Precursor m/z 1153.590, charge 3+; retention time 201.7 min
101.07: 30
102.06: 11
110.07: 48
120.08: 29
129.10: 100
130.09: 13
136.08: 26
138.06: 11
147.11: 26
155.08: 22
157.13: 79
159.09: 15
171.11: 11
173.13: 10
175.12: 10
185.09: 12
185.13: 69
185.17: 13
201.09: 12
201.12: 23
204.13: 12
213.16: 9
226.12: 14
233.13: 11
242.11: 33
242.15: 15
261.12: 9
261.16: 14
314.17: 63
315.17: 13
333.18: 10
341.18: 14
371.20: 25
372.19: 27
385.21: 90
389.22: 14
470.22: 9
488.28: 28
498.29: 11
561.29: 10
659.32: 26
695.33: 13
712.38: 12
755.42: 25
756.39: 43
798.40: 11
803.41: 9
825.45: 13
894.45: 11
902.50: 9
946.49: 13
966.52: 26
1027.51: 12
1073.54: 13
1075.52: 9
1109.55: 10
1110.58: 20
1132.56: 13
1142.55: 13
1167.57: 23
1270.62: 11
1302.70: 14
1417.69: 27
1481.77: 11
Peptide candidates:
  AIEALKEFNEDGALAVLQQ(+0.98)FKDSDLSHVQNK: about even
  AIEALKEFNEDGALAVLQ(+0.98)QFKDSDLSHVQNK: less likely
  AIEALKEFNEDGALAVLQQFKDSDLSHVQNK with an M+1 precursor: less likely
  AIEALKEFN(+0.98)EDGALAVLQQFKDSDLSHVQNK: less likely
Fragment ions (best match): imm. Q (101.07) | imm. E (102.06) | imm. H (110.07) | imm. F (120.08) | y1-H2O (129.10) | y1-NH3 (130.09) | y1 (147.11) | a2 (157.13) | AV internal (171.11) | LS-CO internal (173.13) | b2 (185.13) | VL-CO internal (185.17) | EA internal (201.09) | LS internal (201.12) | VL internal (213.16) | LQ internal (242.15) | y2 (261.16) | b3 (314.17) | y3-H2O (371.20) | y3-NH3 (372.19) | b4 (385.21) | y3 (389.22) | y4 (488.28) | b5 (498.29) | b12++ (659.32) | y6-NH3 (695.33) | y6 (712.38) | b7 (755.42) | y7 (825.45) | y15++ (894.45) | b8 (902.50) | y9 (1027.51) | y10 (1142.55) | y11 (1270.62) | y12 (1417.69)

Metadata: The origin of the sample is Homo sapiens. The sample: material: peripheral blood mononuclear cells; treatment: inflammatory stimulation plus dexamethasone; extract: nuclear proteins; method: Q Exactive LC-MS/MS. The protease used was trypsin. Fragmentation method: HCD.